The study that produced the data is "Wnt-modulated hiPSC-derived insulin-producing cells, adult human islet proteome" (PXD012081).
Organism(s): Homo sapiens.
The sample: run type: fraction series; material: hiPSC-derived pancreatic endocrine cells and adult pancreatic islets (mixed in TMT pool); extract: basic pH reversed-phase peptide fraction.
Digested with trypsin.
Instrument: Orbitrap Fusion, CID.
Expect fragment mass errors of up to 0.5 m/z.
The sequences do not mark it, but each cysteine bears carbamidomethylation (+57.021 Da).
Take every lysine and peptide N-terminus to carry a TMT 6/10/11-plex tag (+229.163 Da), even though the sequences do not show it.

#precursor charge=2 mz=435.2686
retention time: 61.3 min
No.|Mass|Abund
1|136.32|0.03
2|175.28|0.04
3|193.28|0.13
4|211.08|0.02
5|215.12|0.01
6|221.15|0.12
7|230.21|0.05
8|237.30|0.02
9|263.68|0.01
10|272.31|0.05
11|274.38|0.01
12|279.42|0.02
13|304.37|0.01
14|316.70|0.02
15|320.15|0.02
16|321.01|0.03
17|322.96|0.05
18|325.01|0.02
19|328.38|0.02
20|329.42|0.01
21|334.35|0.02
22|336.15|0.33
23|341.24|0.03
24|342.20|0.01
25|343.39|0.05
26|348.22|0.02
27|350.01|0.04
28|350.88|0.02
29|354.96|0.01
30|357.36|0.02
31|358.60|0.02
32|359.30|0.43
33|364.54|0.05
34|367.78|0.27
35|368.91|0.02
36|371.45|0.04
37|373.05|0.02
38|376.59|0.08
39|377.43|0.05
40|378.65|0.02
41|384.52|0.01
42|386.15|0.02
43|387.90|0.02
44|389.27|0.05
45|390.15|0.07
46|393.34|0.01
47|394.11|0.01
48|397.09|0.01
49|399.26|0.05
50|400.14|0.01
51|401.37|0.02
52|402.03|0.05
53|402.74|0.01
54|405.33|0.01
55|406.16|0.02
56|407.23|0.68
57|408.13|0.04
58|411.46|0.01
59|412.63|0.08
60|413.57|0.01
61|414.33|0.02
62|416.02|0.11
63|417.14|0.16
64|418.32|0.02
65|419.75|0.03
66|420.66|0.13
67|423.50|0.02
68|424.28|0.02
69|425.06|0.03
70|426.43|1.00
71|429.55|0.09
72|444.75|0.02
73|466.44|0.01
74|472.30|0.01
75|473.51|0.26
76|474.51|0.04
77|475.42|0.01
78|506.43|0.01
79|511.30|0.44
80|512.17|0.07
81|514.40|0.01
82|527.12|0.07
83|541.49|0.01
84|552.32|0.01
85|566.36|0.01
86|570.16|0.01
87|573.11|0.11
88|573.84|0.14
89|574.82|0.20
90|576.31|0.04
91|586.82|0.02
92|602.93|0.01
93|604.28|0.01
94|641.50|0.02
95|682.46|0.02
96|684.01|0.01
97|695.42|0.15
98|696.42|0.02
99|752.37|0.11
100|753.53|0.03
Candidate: IPAPSGV
Certainty: 60%
Measured neutral mass: 868.523 Da
Fragment matches:
y4-H2O 341.24
y4 359.30
p-H2O^2 426.43
b3 511.30
b3+i 512.17
b5 695.42
b5+i 696.42
b6 752.37
b6+i 753.53